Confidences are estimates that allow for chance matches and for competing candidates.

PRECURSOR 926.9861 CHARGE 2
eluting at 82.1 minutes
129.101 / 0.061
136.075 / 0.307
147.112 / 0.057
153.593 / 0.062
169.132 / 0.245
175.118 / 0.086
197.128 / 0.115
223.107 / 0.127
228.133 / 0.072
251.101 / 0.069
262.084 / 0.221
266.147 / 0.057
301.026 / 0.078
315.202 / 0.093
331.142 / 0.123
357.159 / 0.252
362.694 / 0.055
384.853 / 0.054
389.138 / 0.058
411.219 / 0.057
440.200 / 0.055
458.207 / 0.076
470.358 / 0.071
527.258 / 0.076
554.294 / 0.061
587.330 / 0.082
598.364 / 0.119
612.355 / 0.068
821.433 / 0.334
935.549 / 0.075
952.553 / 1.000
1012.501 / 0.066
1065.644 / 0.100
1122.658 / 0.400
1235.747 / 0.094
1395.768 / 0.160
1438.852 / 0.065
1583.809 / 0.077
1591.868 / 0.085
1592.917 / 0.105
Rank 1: TC[Carbamidomethyl]PVC[Carbamidomethyl]LGLPGSLPVINR
Assignment confidence: very high, 99%
Modifications: carbamidomethylation on C2 and carbamidomethylation on C5; Molecular formula: C80H137N23O23S2; Calculated monoisotopic mass: 1851.9699 Da; Mass error: -6.6 ppm; Intensity explained: 57%; Cleavages seen: 8 of 16; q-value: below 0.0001; Precursor neutral mass: 1851.958 Da; Stretches of unproven order: T1-C2, P3-V4, P9-L12, P13-N16
Annotated peaks:
m/z 169.13: int PV-CO
m/z 175.12: y1
m/z 197.13: int PV
m/z 228.13: int IN
m/z 262.08: b2
m/z 331.14: a3
m/z 357.16: int C[Carbamidomethyl]PV
m/z 458.21: b4
m/z 598.36: y5
m/z 952.55: y9
m/z 1065.64: y10
m/z 1122.66: y11
m/z 1235.75: y12
m/z 1395.77: y13

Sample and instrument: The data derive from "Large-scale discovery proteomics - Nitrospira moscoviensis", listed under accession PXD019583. Species: Nitrospira moscoviensis. Recorded for this sample: run type: fraction series; strain: M-1; genome: NZ_CP011801.1; material: cells; medium: NOB mineral salts medium with nitrite; setting: membrane bioreactor, steady state; extract: soluble protein fraction, high pH reversed-phase fractionated; fraction: high pH fraction 8. Proteins were digested with trypsin. Source instrument: Q Exactive.